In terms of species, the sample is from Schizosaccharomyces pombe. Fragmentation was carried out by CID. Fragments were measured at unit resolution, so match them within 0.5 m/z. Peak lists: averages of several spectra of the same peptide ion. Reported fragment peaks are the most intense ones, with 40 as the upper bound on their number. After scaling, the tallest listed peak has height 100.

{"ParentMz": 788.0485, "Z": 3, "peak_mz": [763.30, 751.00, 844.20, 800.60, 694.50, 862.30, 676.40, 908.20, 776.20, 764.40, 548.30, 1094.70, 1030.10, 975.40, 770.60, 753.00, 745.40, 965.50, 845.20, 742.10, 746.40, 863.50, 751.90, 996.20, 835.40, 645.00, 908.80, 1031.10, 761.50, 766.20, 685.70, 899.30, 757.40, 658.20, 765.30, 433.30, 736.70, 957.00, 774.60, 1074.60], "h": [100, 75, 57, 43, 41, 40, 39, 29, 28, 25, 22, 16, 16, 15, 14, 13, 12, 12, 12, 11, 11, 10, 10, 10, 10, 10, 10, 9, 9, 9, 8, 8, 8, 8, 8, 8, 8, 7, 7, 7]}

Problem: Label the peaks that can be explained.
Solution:
- 433.30: y3+ +EER
- 548.30: y4+ +D
- 676.40: y5+ +Q
- 763.30: y6+ +S
- 862.30: y7+ +V
- 975.40: y8+ +L
- 1074.60: y9+ +V
- 908.80: y15++
- 645.00: b10++
- 694.50: b11++ +V
- 751.00: b12++ +L
- 800.60: b13++ +V
- 844.20: b14++ +S
- 908.20: b15++ +Q
- 965.50: b16++ +D
- 1094.70: b18++ +EE
- 658.20: y5-H2O+
- 745.40: y6-H2O+ or y18+++
- 1030.10: b17++ or y17-H2O++
- 764.40: y6+ M+1

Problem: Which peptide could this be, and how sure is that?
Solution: ERYPGELQWEVLVSQDEER (confident)

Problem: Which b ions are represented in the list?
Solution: b10, b11, b12, b13, b14, b15, b16 and b18.

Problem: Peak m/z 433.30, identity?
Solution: The ion y3+ accounts for m/z 433.30: the last 3 residues (EER), charge 1+.

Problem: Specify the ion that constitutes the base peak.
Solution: The ion y6+ gives the peak at m/z 763.30; it corresponds to the last 6 residues (SQDEER), charge 1+.